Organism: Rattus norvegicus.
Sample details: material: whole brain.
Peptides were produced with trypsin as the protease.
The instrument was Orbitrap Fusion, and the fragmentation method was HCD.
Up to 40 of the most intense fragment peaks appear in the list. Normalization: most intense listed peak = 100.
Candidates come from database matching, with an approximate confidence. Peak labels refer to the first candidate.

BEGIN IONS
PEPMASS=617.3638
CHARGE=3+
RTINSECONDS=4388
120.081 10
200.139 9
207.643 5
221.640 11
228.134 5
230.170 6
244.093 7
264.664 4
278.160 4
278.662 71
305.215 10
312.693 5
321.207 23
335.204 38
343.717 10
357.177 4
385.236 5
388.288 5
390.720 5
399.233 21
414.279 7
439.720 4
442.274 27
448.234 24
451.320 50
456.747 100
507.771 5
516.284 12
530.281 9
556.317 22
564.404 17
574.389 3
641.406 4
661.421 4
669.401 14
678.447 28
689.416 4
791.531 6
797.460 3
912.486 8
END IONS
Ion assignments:
- b5++, 456.75
- b2++, 278.66
- y1+, 451.32
- b3++, 335.20
- y3+, 678.45
- b1+, 442.27
- b5-NH3++, 448.23
- b2+, 556.32
- b4++, 399.23
- y2+, 564.40
- b3+, 669.40
- b1++, 221.64
- imm(F), 120.08
- intact tag, 305.22
- internal NL-CO, 200.14
- b6++, 530.28
- b5+, 912.49
- internal QD, 244.09
- a1+, 414.28
- y4+, 791.53
- internal NL, 228.13
- b4-NH3++, 390.72
- a3+, 641.41
- y3-NH3+, 661.42
- internal LQD, 357.18
- b4+, 797.46
Candidate: [TMTpro]-HNLQDFINIK[TMTpro] [0.99]
Formula: C72[13C]14H138N18[15N]4O22 | Calculated monoisotopic mass: 1849.0707 Da | Precursor error: -0.6 ppm | Intensity explained: 84% | Cleavages seen: 9 of 9 | Protein match: Microtubule-associated protein 1B (Map1b, P15205)